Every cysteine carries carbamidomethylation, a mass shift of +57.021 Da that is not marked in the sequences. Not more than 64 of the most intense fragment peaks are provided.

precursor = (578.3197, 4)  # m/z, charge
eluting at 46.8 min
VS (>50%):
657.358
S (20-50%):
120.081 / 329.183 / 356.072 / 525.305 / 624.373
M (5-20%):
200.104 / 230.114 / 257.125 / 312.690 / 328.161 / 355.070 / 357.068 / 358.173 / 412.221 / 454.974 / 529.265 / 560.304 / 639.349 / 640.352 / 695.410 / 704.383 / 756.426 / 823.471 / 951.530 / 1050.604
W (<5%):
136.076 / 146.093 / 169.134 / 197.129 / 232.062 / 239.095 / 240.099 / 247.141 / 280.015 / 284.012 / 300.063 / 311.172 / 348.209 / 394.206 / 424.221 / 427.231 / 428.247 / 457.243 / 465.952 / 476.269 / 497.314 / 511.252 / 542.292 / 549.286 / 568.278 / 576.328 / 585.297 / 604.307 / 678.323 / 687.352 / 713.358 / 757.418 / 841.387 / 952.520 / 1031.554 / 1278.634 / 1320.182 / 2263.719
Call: PVSQLVAQQVTQQFVPPTQSK (confidence 99%)
Precursor error: +5.1 ppm
Matched intensity: 68%
Protein match: YY1-associated factor 2 (YAF2, Q8IY57)
Position in protein: 55-75
Neutral mass: 2309.250 Da
Residues the ladder does not order: P1-V2, S3-Q4, T11-Q12, Q13-F14, P17-K21
Assignments:
560.30	y5
657.36	y6 +P
329.18	y6++
756.43	y7 +V
1031.55	y9 +QF
197.13	b2 +PV
412.22	b4 +SQ
525.31	b5 +L
624.37	b6 +V
695.41	b7 +A
823.47	b8 +Q
951.53	b9 +Q
1050.60	b10 +V
542.29	y5-H2O
639.35	y6-H2O
394.21	b4-H2O
169.13	a2
200.10	internal-AQ
230.11	internal-TQ
257.13	internal-QQ
328.16	internal-AQQ
358.17	internal-TQQ
424.22	internal-PPTQ
427.23	internal-VAQQ
457.24	internal-QQVT
511.25	internal-PPTQS
120.08	imm. F

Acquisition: Sample source (organism): Homo sapiens. Proteolysis was carried out with trypsin. Fragmentation = HCD.